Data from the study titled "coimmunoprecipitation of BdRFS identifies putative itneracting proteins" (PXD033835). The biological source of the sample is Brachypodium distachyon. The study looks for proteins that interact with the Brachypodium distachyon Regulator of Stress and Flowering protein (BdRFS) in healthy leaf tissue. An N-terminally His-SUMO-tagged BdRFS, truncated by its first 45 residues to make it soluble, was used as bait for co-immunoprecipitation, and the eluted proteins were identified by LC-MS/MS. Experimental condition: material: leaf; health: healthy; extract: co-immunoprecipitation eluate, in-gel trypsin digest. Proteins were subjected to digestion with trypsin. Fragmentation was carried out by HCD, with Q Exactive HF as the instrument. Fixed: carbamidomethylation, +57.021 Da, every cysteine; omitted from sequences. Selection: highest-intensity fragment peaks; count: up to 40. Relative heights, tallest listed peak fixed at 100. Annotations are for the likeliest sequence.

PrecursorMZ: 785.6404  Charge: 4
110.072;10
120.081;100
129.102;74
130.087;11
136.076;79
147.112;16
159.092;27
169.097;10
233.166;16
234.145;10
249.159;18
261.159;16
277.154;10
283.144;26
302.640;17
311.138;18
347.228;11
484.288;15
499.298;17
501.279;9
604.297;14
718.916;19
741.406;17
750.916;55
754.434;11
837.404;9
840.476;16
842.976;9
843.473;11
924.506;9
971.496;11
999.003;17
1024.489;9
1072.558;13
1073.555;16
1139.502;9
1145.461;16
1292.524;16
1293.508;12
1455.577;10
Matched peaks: 147.112 y1 | 234.145 y2 | 347.228 y3 | 484.288 y4 | 750.916 y13 2+ | 842.976 y15 2+ | 924.506 y16 2+ | 1145.461 b10 | 1292.524 b11 | 1455.577 b12 | 129.102 y1-H2O | 130.087 y1-NH3 | 718.916 y13-CH4SO 2+ | 169.097 internal AP | 249.159 internal YI-CO | 277.154 internal YI | 283.144 internal FY-CO | 311.138 internal FY | 110.072 immonium H | 120.081 immonium F | 136.076 immonium Y | 843.473 y15 2+ isotope
First choice: KYDFDNTM(ox)GGFYIAPAFM(ox)DKLVVHLSK
Certainty: good, 90%
Next best: none close
PTMs: oxidation on M8 and oxidation on M18; Molecular formula: C145H215N33O41S2; Mass error: +4.1 ppm; Bond coverage: 8 of 26; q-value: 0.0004; Protein match: Ribulose bisphosphate carboxylase/oxygenase activase, chloroplastic (LOC100836073, I1IJ15); Location: 112-138